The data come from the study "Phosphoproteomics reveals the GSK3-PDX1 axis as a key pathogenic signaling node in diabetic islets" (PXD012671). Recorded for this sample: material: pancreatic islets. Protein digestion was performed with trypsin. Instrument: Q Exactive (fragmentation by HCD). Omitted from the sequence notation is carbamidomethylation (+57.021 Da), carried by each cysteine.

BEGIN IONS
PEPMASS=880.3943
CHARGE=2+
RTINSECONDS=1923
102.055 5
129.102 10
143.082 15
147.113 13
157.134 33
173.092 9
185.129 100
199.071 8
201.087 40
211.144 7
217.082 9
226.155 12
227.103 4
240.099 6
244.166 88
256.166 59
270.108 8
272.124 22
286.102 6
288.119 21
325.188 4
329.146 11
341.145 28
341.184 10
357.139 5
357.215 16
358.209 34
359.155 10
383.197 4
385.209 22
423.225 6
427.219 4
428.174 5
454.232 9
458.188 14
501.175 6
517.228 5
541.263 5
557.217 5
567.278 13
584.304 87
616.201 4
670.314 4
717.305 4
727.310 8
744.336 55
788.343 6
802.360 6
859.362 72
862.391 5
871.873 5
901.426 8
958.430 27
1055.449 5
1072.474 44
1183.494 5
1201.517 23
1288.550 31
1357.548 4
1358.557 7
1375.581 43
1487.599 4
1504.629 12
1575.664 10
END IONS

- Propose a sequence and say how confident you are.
  IAAESSENVDCPENPK
Chance of being right: 0.99

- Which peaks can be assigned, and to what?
  185.13 [b2], 244.17 [y2], 584.30 [y5], 859.36 [y7], 256.17 [b3], 744.34 [y6], 1072.47 [y9], 1375.58 [y12], 201.09 [int. AE], 358.21 [y3], 157.13 [a2], 1288.55 [y11], 341.15 [int. PEN], 958.43 [y8], 1201.52 [y10], 272.12 [int. AAE], 385.21 [b4], 288.12 [int. AES], 357.22 [a4], 143.08 [int. AA], 458.19 [int. ENVD], 567.28 [y5-17], 147.11 [y1], 226.16 [y2-18], 1504.63 [y13], 329.15 [int. NVD], 1575.66 [y14], 341.18 [y3-17], 359.16 [int. AAES], 129.10 [y1-18], 217.08 [int. ES], 173.09 [int. AE-28], 454.23 [b5-18], 199.07 [int. ES-18], 901.43 [b9], 727.31 [y6-17], 270.11 [int. AES-18], 1358.56 [y12-17], 802.36 [b8], 501.18 [int. CPEN], 541.26 [b6-18], 1055.45 [y9-17], 102.06 [immonium E], 871.87 [precursor-17^2], 227.10 [int. PE], 1487.60 [y13-17]

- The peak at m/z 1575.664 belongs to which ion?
  Peak m/z 1575.664 -> y14: the last 14 residues (AESSENVDCPENPK), charge 1+.

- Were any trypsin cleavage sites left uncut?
  The peptide contains none.

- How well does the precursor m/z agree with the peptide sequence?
  A theoretical m/z of 880.3938 puts the error at +0.6 ppm.